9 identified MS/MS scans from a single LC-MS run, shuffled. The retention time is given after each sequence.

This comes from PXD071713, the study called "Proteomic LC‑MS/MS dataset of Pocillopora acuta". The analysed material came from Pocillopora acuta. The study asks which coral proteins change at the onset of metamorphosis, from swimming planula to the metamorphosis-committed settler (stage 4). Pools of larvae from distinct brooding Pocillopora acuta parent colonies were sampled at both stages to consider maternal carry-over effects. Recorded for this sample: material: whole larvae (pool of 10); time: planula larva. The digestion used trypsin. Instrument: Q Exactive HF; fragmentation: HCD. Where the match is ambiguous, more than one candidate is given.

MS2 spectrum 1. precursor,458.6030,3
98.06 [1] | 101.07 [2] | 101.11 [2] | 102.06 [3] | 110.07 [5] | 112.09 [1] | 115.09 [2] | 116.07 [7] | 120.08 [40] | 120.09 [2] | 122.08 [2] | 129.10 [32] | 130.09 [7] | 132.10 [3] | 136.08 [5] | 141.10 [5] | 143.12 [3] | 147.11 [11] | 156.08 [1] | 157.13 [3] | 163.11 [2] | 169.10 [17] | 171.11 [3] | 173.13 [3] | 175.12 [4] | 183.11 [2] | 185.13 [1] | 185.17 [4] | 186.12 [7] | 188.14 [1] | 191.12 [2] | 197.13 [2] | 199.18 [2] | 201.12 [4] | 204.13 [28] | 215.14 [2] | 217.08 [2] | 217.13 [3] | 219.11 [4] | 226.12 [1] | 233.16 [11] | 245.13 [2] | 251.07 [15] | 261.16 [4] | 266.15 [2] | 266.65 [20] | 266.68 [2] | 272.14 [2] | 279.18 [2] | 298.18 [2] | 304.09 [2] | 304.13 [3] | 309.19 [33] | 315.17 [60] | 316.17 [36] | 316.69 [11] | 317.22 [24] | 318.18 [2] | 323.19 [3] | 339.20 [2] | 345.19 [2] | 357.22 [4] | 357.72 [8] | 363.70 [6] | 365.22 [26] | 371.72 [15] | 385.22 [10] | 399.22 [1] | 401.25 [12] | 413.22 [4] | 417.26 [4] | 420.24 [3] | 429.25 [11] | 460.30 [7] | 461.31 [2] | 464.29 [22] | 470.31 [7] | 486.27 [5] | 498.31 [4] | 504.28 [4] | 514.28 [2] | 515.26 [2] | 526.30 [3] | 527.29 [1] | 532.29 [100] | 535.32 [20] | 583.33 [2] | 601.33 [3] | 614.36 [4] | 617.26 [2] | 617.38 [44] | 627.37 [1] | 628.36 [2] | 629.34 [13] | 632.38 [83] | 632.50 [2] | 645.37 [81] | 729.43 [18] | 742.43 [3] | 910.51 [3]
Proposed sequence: FLRDIPPAFLGK
Confidence: 99%
Identified fragments: y1 +K = 147.11, y2 +G = 204.13, y3 +L = 317.22, y4 +F = 464.29, y5 +A = 535.32, y6 +P = 632.38, y6^2 = 316.69, y7 +P = 729.43, y7^2 = 365.22, b2 +FL = 261.16, b3 +R = 417.26, b4 +D = 532.29, b4^2 = 266.65, b5 +I = 645.37, b5^2 = 323.19, b6 +P = 742.43, b6^2 = 371.72, b7^2 +P = 420.24, b8 +A = 910.51, y1-H2O = 129.10, y1-NH3 = 130.09, y2-H2O = 186.12, b4-H2O = 514.28, b4-NH3 = 515.26, b5-H2O = 627.37, a2 = 233.16, a5 = 617.38, internal-PA-CO = 141.10, internal-LG-CO = 143.12, internal-PA = 169.10, internal-LG = 171.11, internal-AF-CO = 191.12, internal-AF = 219.11, internal-PPA = 266.15, internal-RD = 272.14, internal-PAF = 316.17, internal-FLG = 318.18, internal-LRD = 385.22, internal-PPAF = 413.22, internal-PAFL = 429.25, internal-PAFLG = 486.27, internal-LRDI = 498.31, internal-PPAFL = 526.30, internal-PPAFLG = 583.33, immonium K = 101.11, immonium R-NH3 = 112.09, immonium F = 120.08
Eluted at 35.4 min

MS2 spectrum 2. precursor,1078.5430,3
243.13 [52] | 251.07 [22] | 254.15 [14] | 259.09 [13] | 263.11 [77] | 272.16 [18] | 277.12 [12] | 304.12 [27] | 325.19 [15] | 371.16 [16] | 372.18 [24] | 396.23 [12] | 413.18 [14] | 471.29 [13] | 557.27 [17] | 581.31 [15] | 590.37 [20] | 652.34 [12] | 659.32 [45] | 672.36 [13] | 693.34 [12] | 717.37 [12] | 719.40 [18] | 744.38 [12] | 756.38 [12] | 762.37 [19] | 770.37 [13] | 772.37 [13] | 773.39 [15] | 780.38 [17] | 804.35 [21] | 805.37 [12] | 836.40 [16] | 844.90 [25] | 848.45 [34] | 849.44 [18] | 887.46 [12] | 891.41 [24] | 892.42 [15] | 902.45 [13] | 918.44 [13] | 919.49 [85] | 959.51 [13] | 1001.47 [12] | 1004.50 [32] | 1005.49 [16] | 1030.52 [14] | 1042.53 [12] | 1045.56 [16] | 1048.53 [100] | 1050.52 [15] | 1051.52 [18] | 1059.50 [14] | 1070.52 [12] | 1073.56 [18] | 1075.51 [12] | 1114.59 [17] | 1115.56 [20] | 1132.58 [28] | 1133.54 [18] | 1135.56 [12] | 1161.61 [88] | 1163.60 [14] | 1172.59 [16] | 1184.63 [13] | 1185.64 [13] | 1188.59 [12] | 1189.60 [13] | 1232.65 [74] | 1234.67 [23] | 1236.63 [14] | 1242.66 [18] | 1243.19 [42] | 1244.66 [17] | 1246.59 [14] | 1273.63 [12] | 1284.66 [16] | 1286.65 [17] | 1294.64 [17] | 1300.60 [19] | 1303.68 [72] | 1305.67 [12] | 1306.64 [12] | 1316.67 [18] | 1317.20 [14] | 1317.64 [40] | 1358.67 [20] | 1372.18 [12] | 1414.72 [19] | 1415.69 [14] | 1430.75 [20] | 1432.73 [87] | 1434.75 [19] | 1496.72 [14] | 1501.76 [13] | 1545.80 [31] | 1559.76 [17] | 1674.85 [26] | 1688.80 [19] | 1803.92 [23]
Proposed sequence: LEFEKDELQNALEEIEAALEAEESKVTR
Confidence: 99%
Identified fragments: y5 = 590.37, y6 +E = 719.40, y7 +E = 848.45, y8 +A = 919.49, y9 +E = 1048.53, y10 +L = 1161.61, y10^2 = 581.31, y11 +A = 1232.65, y12 +A = 1303.68, y12^2 = 652.34, y13 +E = 1432.73, y14 +I = 1545.80, y15 +E = 1674.85, y16 +E = 1803.92, y16^2 = 902.45, y19^2 +NAL = 1051.52, y20^2 +Q = 1115.56, y22^2 +EL = 1236.63, b2 +LE = 243.13, b6 = 762.37, b7 +E = 891.41, b8 +L = 1004.50, b10 +QN = 1246.59, b11 +A = 1317.64, b11^2 = 659.32, b13 +LE = 1559.76, b13^2 = 780.38, b14 +E = 1688.80, b14^2 = 844.90, b17^2 +IEA = 1001.47, y9-H2O = 1030.52, y12-NH3 = 1286.65, y13-H2O = 1414.72, y13-NH3 = 1415.69, y19-H2O^2 = 1042.53, y21-NH3^2 = 1163.60, b11-NH3 = 1300.60, b14-NH3^2 = 836.40, internal-EE = 259.09, internal-EF = 277.12, internal-LEE = 372.18
Eluted at 57.6 min

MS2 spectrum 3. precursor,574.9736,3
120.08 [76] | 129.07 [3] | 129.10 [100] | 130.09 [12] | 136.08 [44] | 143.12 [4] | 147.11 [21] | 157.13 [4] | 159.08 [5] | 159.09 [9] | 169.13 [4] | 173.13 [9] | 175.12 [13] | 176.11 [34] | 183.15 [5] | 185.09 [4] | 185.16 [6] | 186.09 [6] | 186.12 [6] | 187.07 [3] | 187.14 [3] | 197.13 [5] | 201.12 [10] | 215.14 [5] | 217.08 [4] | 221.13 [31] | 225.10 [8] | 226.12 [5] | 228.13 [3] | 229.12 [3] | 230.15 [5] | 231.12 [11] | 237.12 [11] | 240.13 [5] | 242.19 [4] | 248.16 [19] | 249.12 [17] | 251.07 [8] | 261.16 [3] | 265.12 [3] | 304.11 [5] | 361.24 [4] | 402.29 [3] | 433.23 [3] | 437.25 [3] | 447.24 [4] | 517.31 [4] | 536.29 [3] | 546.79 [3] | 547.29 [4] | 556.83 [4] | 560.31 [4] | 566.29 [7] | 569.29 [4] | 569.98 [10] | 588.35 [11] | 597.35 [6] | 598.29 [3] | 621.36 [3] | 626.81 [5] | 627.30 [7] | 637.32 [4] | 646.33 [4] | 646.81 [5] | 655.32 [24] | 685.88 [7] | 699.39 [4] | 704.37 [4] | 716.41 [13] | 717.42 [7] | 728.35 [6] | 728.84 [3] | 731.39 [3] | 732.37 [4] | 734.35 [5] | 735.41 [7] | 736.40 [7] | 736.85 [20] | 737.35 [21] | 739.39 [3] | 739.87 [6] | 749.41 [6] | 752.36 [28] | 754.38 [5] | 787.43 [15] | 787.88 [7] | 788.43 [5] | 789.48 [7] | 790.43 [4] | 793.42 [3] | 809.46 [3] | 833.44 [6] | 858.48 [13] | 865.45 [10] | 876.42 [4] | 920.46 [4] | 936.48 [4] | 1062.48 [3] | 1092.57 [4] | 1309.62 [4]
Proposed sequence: HSLVEADIAAQADRVK
Confidence: 99%
Identified fragments: y1 +K = 147.11, y3 +RV = 402.29, y4 +D = 517.31, y5 +A = 588.35, y6 +Q = 716.41, y7 +A = 787.43, y8 +A = 858.48, y15^2 = 793.42, b2 +HS = 225.10, b4 +LV = 437.25, b5 +E = 566.29, b6 +A = 637.32, b7 +D = 752.36, b8 +I = 865.45, b8^2 = 433.23, b9 +A = 936.48, b14^2 = 739.39, y1-H2O = 129.10, y1-NH3 = 130.09, y6-NH3 = 699.39, b7-H2O = 734.35, prec-NH3^3 = 569.29
Eluted at 25.5 min

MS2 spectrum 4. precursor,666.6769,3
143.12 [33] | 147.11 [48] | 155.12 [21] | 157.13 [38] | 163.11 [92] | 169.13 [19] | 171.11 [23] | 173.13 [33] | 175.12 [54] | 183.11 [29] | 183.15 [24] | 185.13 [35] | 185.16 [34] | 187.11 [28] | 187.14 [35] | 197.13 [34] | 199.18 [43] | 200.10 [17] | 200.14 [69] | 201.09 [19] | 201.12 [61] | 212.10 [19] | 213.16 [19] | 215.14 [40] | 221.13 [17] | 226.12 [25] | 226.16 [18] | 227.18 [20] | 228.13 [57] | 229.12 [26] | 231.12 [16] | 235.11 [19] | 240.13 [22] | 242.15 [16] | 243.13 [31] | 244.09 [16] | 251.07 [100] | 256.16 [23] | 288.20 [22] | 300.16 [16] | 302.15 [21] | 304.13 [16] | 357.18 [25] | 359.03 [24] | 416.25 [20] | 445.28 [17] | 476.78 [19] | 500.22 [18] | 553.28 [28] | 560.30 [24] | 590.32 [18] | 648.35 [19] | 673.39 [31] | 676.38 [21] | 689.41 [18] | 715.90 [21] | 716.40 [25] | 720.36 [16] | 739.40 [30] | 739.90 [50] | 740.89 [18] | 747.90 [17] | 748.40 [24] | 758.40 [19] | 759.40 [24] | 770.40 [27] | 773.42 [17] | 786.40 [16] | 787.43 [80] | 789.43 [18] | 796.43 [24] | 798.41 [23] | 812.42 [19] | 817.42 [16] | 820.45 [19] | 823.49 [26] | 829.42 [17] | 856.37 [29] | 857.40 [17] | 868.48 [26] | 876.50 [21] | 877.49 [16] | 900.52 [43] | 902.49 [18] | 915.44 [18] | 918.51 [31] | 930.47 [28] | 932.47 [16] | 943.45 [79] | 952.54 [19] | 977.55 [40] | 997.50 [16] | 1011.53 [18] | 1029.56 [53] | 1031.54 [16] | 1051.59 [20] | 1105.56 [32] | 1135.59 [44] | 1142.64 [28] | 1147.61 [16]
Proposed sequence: NLEAANNELEINLDNALK
Confidence: 99%
Identified fragments: y1 +K = 147.11, y4 +NAL = 445.28, y5 +D = 560.30, y6 +L = 673.39, y7 +N = 787.43, y8 +I = 900.52, y9 +E = 1029.56, y10 +L = 1142.64, b2 +NL = 228.13, b3 +E = 357.18, y7-NH3 = 770.40, y15-H2O^2 = 812.42, a2 = 200.14
Eluted at 40.5 min

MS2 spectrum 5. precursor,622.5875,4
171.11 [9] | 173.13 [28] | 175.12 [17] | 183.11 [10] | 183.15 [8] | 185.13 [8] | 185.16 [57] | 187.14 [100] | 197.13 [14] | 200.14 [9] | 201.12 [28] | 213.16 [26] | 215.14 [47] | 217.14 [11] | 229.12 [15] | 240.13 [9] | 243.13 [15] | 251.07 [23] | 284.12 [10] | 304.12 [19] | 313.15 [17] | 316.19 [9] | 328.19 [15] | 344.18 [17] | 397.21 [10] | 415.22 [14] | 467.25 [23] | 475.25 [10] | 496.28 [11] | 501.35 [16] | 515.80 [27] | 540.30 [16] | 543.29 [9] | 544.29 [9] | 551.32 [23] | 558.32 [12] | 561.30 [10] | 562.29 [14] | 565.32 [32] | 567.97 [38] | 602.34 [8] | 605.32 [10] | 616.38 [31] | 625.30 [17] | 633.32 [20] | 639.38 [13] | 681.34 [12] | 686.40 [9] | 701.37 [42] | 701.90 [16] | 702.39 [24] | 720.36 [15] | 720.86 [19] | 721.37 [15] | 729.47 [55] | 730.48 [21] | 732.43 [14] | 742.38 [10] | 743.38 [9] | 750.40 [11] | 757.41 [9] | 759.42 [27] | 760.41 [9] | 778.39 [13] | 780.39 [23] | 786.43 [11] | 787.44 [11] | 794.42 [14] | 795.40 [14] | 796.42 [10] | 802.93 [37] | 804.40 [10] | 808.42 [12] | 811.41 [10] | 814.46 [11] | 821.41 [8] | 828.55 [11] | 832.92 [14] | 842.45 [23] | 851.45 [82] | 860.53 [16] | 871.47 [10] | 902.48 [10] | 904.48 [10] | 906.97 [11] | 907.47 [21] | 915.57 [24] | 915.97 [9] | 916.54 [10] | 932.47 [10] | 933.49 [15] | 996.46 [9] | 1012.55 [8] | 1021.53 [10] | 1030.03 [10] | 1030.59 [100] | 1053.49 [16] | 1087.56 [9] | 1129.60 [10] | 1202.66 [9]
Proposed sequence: TITLEVEPSDSIENVKTKIQDK
Confidence: 99%
Identified fragments: y6 = 732.43, y7 +K = 860.53, y10 +ENV = 1202.66, y12^2 +SI = 701.90, y13^2 +D = 759.42, y14^2 +S = 802.93, y15^2 +P = 851.45, y15^3 = 567.97, y16^2 +E = 915.97, y18^2 +EV = 1030.03, b2 +TI = 215.14, b3 +T = 316.19, b5 +LE = 558.32, b7 +VE = 786.43, y13-H2O^2 = 750.40, y14-NH3^2 = 794.42, y15-H2O^2 = 842.45, y16-H2O^2 = 906.97, y16-NH3^2 = 907.47, y18-NH3^2 = 1021.53, b2-H2O = 197.13, b5-H2O = 540.30, b6-H2O = 639.38, a2 = 187.14, internal-TLE = 344.18, b7 M+1 = 787.44
Eluted at 31.3 min

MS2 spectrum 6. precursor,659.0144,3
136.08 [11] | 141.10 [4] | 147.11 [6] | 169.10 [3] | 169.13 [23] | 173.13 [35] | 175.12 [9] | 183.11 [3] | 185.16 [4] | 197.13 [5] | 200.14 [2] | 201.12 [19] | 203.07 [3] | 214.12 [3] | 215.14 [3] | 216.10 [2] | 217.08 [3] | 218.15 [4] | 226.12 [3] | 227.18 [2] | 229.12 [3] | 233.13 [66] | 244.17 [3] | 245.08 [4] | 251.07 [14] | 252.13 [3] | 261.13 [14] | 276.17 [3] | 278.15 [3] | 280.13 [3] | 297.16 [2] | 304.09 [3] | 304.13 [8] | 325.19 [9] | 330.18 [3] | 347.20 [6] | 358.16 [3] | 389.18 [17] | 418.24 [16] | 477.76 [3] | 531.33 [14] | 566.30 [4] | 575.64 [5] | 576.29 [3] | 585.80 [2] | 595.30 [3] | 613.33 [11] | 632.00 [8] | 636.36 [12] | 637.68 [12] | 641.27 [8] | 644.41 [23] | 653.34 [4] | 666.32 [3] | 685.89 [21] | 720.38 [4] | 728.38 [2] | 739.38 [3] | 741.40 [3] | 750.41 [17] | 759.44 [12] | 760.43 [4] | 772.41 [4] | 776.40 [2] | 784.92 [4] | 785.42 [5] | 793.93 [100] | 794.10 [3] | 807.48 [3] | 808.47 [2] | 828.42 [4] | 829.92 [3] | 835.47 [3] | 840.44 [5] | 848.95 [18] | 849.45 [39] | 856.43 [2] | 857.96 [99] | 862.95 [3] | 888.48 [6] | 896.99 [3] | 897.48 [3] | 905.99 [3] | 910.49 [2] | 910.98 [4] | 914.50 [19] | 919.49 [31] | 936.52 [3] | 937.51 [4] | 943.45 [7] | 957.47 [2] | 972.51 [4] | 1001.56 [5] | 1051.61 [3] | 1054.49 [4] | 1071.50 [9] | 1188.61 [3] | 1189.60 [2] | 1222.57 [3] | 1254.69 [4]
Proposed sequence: M(+15.99)LQSEVNRLEDLLAATR
Confidence: 99%
Identified fragments: y1 +R = 175.12, y2 +T = 276.17, y3 +A = 347.20, y4 +A = 418.24, y5 +L = 531.33, y6 +L = 644.41, y7 +D = 759.44, y8 +E = 888.48, y9 +L = 1001.56, y11^2 +NR = 636.36, y12^2 +V = 685.89, y13^2 +E = 750.41, y14^2 +S = 793.93, y15^2 +Q = 857.96, y16^2 +L = 914.50, b2 +M(+15.99)L = 261.13, b3 +Q = 389.18, b11^2 = 666.32, y3-NH3 = 330.18, y11-NH3 = 1254.69, y13-H2O^2 = 741.40, y14-H2O^2 = 784.92, y14-NH3^2 = 785.42, y15-H2O^2 = 848.95, y15-NH3^2 = 849.45, y16-NH3^2 = 905.99, b2-CH4SO = 197.13, b3-CH4SO = 325.19, a2 = 233.13, prec-CH4SO^3 = 637.68, prec-NH3^3 = 653.34, internal-EV-CO = 201.12, internal-VN = 214.12, internal-QS = 216.10, internal-SE = 217.08, internal-LL = 227.18, internal-EV = 229.12, internal-ED = 245.08, internal-LED = 358.16
Eluted at 41.6 min

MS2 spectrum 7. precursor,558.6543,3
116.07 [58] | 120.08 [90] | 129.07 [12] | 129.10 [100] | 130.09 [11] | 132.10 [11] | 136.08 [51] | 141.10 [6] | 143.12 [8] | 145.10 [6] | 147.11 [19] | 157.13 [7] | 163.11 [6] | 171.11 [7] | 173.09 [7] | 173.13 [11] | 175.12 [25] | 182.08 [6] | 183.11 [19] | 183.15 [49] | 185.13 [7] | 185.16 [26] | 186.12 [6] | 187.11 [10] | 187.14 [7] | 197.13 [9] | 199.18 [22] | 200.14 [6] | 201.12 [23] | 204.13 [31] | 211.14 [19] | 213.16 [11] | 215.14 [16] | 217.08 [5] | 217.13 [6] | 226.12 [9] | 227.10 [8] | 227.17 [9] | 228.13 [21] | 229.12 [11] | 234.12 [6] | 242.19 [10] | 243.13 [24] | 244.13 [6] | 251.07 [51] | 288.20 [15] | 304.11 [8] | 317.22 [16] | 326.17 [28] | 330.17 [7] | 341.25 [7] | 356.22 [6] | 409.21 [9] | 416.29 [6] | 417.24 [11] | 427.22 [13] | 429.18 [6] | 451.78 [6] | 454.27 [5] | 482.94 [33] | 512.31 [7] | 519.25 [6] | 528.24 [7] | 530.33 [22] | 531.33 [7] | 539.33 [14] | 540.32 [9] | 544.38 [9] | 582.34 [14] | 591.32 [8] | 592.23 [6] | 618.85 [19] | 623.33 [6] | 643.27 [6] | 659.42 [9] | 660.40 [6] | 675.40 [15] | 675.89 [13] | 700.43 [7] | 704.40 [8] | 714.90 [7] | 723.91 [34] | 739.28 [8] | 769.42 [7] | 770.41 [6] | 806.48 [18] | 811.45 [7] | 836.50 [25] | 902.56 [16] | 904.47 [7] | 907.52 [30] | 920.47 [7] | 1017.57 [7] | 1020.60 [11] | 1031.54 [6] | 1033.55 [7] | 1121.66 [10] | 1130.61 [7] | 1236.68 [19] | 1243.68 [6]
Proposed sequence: GAVPLDTLTFDKVIGK
Confidence: 99%
Identified fragments: y1 +K = 147.11, y2 +G = 204.13, y3 +I = 317.22, y4 +V = 416.29, y5 +K = 544.38, y7 +FD = 806.48, y8 +T = 907.52, y8^2 = 454.27, y9 +L = 1020.60, y10 +T = 1121.66, y11 +D = 1236.68, y11^2 = 618.85, y13^2 +PL = 723.91, y13^3 = 482.94, b2 +GA = 129.07, b3 +V = 228.13, y1-H2O = 129.10, y1-NH3 = 130.09, y2-H2O = 186.12, y2-NH3 = 187.11, y13-H2O^2 = 714.90, a3 = 200.14, internal-PLD = 326.17, internal-LDT = 330.17, internal-KVI = 341.25, internal-PLDT = 427.22, immonium F = 120.08
Eluted at 39.0 min

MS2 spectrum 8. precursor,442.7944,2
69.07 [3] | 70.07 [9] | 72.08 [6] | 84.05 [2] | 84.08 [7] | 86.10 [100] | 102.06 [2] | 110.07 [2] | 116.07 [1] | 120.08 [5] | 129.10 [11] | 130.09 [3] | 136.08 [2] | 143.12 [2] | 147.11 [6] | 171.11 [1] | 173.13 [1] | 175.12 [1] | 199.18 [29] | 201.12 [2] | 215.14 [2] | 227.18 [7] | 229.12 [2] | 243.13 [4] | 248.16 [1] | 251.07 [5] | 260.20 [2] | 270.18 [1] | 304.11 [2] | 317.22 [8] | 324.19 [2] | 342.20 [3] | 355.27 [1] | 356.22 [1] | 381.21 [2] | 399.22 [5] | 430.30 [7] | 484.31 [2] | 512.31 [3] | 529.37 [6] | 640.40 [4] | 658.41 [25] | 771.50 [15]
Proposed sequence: ILEVLGIK
Confidence: 98%
Identified fragments: y1 +K = 147.11, y2 +I = 260.20, y3 +G = 317.22, y4 +L = 430.30, y5 +V = 529.37, y6 +E = 658.41, y7 +L = 771.50, b2 +IL = 227.18, b3 +E = 356.22, y1-H2O = 129.10, y1-NH3 = 130.09, y6-H2O = 640.40, a2 = 199.18, internal-LG-CO = 143.12, internal-LG = 171.11, internal-EV-CO = 201.12, internal-LE-CO = 215.14, internal-EV = 229.12, internal-LE = 243.13, internal-VLG = 270.18, internal-LEV-H2O = 324.19, internal-LEV = 342.20, internal-EVLG = 399.22, immonium V = 72.08, immonium E-H2O = 84.05, immonium K-NH3 = 84.08, immonium L/I = 86.10, immonium E = 102.06
Eluted at 37.0 min

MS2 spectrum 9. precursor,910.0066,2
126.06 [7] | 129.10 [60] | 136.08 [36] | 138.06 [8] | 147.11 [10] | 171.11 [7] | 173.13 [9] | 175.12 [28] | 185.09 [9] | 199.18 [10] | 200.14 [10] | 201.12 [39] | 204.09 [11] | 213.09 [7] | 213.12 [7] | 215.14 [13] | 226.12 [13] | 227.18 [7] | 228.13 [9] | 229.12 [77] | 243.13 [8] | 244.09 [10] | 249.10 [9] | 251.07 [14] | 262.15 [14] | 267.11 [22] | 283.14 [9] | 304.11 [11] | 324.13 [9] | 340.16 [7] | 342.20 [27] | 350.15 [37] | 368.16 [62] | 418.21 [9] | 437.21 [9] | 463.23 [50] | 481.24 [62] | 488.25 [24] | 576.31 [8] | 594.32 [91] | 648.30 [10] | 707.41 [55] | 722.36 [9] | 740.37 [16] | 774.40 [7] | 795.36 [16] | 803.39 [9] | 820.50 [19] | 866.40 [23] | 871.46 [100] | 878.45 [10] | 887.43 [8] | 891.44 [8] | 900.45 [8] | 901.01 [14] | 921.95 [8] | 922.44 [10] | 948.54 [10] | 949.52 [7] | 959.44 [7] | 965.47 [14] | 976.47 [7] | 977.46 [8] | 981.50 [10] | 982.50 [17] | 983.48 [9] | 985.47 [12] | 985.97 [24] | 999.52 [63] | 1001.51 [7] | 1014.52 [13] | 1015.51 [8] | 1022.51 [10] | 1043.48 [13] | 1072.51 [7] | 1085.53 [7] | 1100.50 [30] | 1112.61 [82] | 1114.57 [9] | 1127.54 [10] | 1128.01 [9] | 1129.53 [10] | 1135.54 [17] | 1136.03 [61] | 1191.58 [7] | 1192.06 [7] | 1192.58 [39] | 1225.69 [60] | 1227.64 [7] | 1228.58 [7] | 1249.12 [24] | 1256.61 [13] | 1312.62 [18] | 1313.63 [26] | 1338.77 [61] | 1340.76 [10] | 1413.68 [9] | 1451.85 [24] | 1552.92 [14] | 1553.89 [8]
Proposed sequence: (+42.01)-SHTILLIQPSAKPESR
Confidence: 99%
Identified fragments: y1 +R = 175.12, y2 +S = 262.15, y4 +PE = 488.25, y8 = 871.46, y9 +Q = 999.52, y10 +I = 1112.61, y11 +L = 1225.69, y12 +L = 1338.77, y13 +I = 1451.85, y14 +T = 1552.92, b2 +(+42.01)-SH = 267.11, b3 +T = 368.16, b4 +I = 481.24, b5 +L = 594.32, b6 +L = 707.41, b7 +I = 820.50, y9-NH3 = 982.50, b2-H2O = 249.10, b3-H2O = 350.15, b4-H2O = 463.23, b5-H2O = 576.31, a3 = 340.16, prec-H2O^2 = 901.01, internal-PS = 185.09, internal-IL-CO = 199.18, internal-AK = 200.14, internal-TI = 215.14, internal-QP = 226.12, internal-IL = 227.18
Eluted at 30.4 min